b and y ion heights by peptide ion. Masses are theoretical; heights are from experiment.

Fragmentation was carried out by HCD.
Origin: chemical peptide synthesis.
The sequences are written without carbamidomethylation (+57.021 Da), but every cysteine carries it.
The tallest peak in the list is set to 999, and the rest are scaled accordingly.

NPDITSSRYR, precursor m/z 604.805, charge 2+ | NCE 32
175.119 180 y1
212.103 280 b2
327.130 120 b3
338.182 60 y2
441.743 999 y7(2+)
499.257 260 y8(2+)
547.783 500 y9(2+)
668.347 80 y5
769.395 280 y6
882.479 90 y7

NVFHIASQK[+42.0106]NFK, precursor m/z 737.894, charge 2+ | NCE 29
147.113 70 y1
214.119 350 b2
294.181 120 y2
361.187 140 b3
408.224 110 y3
498.246 509 b4
534.285 20 b9(2+)
557.804 559 y9(2+)
578.330 100 y4
611.330 330 b5
631.338 659 y10(2+)
664.841 70 b11(2+)
680.872 30 y11(2+)
682.367 140 b6
706.388 80 y5
793.420 320 y6
864.457 999 y7
897.458 30 b8
977.541 699 y8
1067.563 110 b9
1114.600 450 y9
1181.606 80 b10
1261.669 220 y10
1328.675 30 b11

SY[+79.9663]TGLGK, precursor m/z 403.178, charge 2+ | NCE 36
147.113 559 y1
204.134 999 y2
317.218 210 y3
331.069 400 b2
374.240 270 y4
432.117 70 b3
475.287 330 y5
489.138 80 b4
718.317 80 y6

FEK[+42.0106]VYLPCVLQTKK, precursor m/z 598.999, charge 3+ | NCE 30
147.113 60 y1
275.208 30 y2
277.118 120 b2
309.203 20 y5(2+)
358.737 10 y6(2+)
376.255 40 y3
438.752 30 y7(2+)
447.224 320 b3
460.250 10 b7(2+)
487.279 999 y8(2+)
504.314 80 y4
543.821 120 y9(2+)
546.292 200 b4
617.398 200 y5
625.352 170 y10(2+)
674.886 150 y11(2+)
709.356 250 b5
710.371 40 b11(2+)
716.466 180 y6
759.939 200 y12(2+)
822.440 190 b6
824.461 70 y13(2+)
876.497 180 y7
973.550 839 y8
1079.523 20 b8
1086.634 70 y9
1249.697 100 y10

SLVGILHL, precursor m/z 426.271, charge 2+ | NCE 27
201.123 859 b2
269.161 739 y2
300.192 50 b3
326.213 80 y6(2+)
357.213 20 b4
382.245 240 y3
495.329 80 y4
552.350 849 y5
651.419 999 y6